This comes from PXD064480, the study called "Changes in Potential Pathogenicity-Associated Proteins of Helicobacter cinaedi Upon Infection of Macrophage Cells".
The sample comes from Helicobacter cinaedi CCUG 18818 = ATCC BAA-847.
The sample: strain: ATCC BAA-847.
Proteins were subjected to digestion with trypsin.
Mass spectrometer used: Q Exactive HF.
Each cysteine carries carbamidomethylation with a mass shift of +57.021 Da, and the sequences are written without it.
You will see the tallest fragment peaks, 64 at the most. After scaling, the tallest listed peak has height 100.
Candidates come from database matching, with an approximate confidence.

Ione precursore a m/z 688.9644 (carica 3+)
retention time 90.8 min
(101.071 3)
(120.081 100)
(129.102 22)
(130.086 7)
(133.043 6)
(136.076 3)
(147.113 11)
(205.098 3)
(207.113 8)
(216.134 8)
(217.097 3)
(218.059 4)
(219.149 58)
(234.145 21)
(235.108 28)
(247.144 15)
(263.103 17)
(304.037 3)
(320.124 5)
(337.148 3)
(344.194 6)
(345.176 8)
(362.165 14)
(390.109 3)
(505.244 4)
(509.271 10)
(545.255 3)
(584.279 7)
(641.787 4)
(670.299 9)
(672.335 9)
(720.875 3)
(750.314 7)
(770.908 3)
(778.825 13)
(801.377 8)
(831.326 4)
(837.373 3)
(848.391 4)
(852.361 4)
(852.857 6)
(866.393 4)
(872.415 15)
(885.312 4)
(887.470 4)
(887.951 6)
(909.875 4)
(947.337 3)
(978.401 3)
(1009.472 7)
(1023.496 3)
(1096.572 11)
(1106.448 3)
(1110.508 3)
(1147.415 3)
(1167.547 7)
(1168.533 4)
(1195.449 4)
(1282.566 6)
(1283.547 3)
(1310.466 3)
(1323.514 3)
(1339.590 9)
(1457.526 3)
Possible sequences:
  VFDFGCGN[+0.9840]GTHAEYFQSK 99%
Modifications: deamidation on N8
Chemical formula: C92H125N23O30S
Bonds covered: 14 of 17
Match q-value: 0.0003
Stretches of unproven order: V1-F2, G9-T10, F15-Q16
Interpreted peaks:
imm. Q	101.07
imm. F	120.08
y1-H2O	129.10
y1-NH3	130.09
imm. C(cam)	133.04
imm. Y	136.08
y1	147.11
internal FG	205.10
y2-H2O	216.13
internal GC	218.06
a2	219.15
y2	234.15
internal FD-CO	235.11
b2	247.14
internal FD	263.10
internal DFG	320.12
y3-H2O	344.19
y3-NH3	345.18
internal GCGN[+0.9840]	390.11
y8^2	505.24
y4	509.27
y10^2	584.28
y11^2	641.79
y12^2	670.30
y5	672.34
y13^2	750.31
y14^2	778.83
y6	801.38
y15^2	852.36
y15^2 M+1	852.86
y7	872.42
y16^2	909.88
y8	1009.47
y10	1167.55
y11	1282.57
y12	1339.59